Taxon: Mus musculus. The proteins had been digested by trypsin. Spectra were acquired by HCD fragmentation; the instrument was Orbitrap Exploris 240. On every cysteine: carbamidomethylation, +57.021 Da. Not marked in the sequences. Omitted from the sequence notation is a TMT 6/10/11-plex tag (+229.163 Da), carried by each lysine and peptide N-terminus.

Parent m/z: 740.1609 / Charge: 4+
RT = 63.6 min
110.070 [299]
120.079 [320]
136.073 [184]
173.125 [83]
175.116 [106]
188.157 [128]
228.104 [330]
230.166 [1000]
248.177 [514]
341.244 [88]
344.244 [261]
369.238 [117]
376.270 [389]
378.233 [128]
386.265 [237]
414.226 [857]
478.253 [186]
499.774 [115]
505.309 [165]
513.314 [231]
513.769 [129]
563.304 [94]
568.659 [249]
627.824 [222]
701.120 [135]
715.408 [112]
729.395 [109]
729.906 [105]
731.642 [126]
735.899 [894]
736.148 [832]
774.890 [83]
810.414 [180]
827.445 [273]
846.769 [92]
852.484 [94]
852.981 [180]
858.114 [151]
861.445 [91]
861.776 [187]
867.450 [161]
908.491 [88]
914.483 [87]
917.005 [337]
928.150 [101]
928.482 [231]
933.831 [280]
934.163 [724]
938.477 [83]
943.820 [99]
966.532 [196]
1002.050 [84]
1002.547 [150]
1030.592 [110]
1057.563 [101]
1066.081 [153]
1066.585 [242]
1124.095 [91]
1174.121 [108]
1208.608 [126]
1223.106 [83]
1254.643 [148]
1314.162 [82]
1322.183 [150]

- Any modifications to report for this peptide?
  Negative.

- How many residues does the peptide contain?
  The peptide is 18 residues long.

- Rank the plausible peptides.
  * RPQTDQAVEFFIRDKYEK, 0.90

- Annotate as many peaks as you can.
  intact tag = 230.166; parent-NH3(4+) = 735.899; b5(2+) = 414.226; parent-NH3(4+) iso1 = 736.148; y1 = 376.270; y10(2+) = 917.005; imm. F = 120.079; b5 = 827.445; y9(3+) = 568.659; y13(2+) iso1 = 1066.585; b1 = 386.265; y4(2+) = 513.314; b9(2+) = 627.824; y11(2+) = 966.532; b17(3+) iso1 = 861.776; b6(2+) = 478.253; imm. Y = 136.073; y9(2+) iso1 = 852.981; b5-NH3 = 810.414; y2 = 505.309; y13(2+) = 1066.081; y17(3+) = 858.114; y12(2+) iso1 = 1002.547; b9 = 1254.643; b7(2+) = 513.769; y15(2+) = 1174.121; y13-NH3(2+) = 1057.563; b8(2+) = 563.304; y9(2+) = 852.484; b17(3+) = 861.445; y10-NH3(2+) = 908.491; y12(2+) = 1002.050; b11(2+) = 774.890; b6-NH3 = 938.477

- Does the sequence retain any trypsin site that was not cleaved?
  2 altogether: after R13 and K15.

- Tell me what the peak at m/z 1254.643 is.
  The signal at m/z 1254.643 is annotated b9: the first 9 residues (RPQTDQAVE), charge 1+.